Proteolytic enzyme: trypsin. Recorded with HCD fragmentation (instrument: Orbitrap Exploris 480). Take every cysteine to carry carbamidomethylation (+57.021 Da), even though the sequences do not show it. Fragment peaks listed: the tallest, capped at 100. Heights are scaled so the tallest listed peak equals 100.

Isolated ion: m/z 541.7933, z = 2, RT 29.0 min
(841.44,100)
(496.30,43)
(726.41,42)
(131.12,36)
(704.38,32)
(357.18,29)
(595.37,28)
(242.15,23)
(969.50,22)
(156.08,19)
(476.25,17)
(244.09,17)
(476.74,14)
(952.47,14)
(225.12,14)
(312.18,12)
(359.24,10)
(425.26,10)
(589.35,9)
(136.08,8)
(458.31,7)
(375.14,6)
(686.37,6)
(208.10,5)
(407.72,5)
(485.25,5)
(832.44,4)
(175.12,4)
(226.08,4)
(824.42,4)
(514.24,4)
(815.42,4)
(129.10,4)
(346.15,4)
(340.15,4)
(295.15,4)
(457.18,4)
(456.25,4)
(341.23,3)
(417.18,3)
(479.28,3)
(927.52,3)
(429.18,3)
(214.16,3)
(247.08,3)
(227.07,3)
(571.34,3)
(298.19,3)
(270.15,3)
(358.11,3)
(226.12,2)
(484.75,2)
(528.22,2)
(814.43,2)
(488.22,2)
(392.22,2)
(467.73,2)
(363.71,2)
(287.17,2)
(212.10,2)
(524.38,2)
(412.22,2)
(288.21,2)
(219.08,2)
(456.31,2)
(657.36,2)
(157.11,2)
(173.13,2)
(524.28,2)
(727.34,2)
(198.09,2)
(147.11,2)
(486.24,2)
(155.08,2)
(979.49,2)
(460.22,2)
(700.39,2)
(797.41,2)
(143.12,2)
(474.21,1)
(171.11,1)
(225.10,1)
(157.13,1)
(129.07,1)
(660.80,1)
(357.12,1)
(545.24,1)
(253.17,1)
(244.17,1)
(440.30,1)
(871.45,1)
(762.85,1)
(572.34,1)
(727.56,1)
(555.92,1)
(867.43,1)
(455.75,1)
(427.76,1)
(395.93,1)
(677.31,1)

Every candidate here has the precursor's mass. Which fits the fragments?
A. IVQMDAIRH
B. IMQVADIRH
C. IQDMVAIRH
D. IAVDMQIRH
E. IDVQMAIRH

C. Matching b and y ions: 7 for A, 6 for B, 15 for C, 6 for D and 8 for E.

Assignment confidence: firm, 99%
Labelled peaks: 143.12: VA-CO internal, 156.08: y(1), 171.11: VA internal, 214.16: a(2), 219.08: DM-CO internal, 225.12: b(2)-NH3, 242.15: b(2), 244.09: QD internal, 247.08: DM internal, 295.15: y(2)-NH3, 298.19: y(5)++, 312.18: y(2), 340.15: b(3)-NH3, 341.23: AIR internal, 346.15: DMV internal, 357.18: b(3), 363.71: y(6)++, 375.14: QDM internal, 417.18: DMVA internal, 425.26: y(3), 440.30: VAIR internal, 455.75: b(8)-NH3++, 460.22: a(4), 474.21: QDMV internal, 476.25: y(8)-H2O++, 476.74: y(8)-NH3++, 479.28: y(4)-NH3, 485.25: y(8)++, 488.22: b(4), 496.30: y(4), 595.37: y(5), 726.41: y(6), 824.42: y(7)-NH3, 841.44: y(7), 927.52: b(8), 952.47: y(8)-NH3, 969.50: y(8)